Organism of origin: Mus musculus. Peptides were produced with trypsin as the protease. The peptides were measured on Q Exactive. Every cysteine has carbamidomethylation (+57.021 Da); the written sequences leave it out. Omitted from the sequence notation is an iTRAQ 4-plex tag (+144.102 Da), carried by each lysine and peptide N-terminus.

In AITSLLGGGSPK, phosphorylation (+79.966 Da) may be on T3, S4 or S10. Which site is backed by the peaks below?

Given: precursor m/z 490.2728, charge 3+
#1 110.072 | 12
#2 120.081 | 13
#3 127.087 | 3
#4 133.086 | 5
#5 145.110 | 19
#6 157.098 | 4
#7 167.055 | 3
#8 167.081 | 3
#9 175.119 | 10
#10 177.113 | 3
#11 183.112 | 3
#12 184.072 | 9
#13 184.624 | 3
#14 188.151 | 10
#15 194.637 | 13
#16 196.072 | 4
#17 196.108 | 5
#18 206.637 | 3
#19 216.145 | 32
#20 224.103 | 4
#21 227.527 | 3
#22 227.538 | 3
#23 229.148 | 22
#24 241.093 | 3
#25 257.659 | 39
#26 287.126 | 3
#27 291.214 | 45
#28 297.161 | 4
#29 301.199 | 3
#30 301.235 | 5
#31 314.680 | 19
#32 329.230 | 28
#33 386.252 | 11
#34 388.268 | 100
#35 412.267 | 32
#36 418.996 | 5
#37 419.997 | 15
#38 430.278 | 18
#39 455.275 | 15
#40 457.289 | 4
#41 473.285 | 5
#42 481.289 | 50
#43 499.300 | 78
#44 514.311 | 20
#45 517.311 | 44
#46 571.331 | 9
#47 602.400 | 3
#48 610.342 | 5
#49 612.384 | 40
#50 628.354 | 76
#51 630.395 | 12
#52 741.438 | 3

The answer is S10, corresponding to AITSLLGGGS[+79.9663]PK. The modification must be on S10, not on S4, to fit b4+ at 517.311 and b5+ at 630.395. Localization to S10 is in line with b3+ at 430.278, b4+ at 517.311 and b5+ at 630.395; localization to T3 is not.

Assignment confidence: 0.99
Fragment assignments: 291.214 is y1+; 388.268 is y2+; 194.637 is y2++; 216.145 is b1+; 329.230 is b2+; 430.278 is b3+; 517.311 is b4+; 630.395 is b5+; 457.289 is y3-H3PO4+; 229.148 is y3-H3PO4++; 514.311 is y4-H3PO4+; 257.659 is y4-H3PO4++; 571.331 is y5-H3PO4+; 628.354 is y6-H3PO4+; 314.680 is y6-H3PO4++; 741.438 is y7-H3PO4+; 412.267 is b3-H2O+; 499.300 is b4-H2O+; 612.384 is b5-H2O+; 188.151 is a1+; 301.235 is a2+; 602.400 is a5+; 145.110 is tag ion